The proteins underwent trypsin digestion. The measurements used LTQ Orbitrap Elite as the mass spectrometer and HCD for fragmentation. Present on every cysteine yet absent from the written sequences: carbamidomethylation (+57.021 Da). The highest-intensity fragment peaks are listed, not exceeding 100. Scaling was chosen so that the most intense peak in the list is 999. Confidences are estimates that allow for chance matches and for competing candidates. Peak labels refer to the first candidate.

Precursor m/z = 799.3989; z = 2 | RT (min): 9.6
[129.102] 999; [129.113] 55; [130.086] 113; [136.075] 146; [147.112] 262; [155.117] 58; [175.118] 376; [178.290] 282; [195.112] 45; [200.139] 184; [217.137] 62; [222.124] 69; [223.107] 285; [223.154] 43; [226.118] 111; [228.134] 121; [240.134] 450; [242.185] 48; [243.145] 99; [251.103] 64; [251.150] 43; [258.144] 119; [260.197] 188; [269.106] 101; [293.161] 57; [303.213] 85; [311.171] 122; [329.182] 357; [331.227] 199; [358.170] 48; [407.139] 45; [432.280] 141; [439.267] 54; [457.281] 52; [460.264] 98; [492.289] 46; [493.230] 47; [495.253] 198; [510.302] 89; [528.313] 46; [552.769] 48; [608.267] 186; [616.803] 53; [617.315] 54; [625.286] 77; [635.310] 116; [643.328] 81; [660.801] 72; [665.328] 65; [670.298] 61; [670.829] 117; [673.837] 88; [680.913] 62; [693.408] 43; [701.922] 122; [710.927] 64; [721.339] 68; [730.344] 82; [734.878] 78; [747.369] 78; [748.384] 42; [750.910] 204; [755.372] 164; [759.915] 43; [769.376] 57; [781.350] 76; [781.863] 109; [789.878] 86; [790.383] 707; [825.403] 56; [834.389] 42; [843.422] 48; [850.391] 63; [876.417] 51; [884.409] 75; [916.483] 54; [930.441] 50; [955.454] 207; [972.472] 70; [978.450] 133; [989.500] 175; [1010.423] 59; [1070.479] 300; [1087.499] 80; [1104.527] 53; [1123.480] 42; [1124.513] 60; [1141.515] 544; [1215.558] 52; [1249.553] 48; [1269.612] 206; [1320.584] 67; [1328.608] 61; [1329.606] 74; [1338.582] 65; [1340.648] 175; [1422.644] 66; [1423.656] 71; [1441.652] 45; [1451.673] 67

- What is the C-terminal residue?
  K, lysine.

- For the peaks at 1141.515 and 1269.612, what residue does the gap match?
  The step is 128.097; lysine (K) has residue mass 128.095 and matches it.

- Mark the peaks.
  - y1 +K, 147.112
- y2 +L, 260.197
- y4 +TA, 432.280
- y6 +CY, 755.372
- y7 +E, 884.409
- y8 +A, 955.454
- y9 +D, 1070.479
- y10 +A, 1141.515
- y11 +K, 1269.612
- y11^2, 635.310
- y12 +A, 1340.648
- y12^2, 670.829
- y13^2 +K, 734.878
- b2 +EK, 258.144
- b3 +A, 329.182
- b4 +K, 457.281
- b5 +A, 528.313
- b8 +DAE, 843.422
- b13, 1451.673
- y1-H2O, 129.102
- y1-NH3, 130.086
- y2-H2O, 242.185
- b2-H2O, 240.134
- b3-H2O, 311.171
- b4-H2O, 439.267
- b5-H2O, 510.302
- b8-H2O, 825.403
- b11-H2O, 1249.553
- b12-H2O, 1320.584
- b12-H2O^2, 660.801
- int(KA), 200.139
- immonium Y, 136.075

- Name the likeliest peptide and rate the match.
  1. EKAKADAECYTALK: firm, 99%

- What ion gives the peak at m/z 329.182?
  m/z 329.182 is identified as b3, representing the first 3 residues (EKA), charge 1+.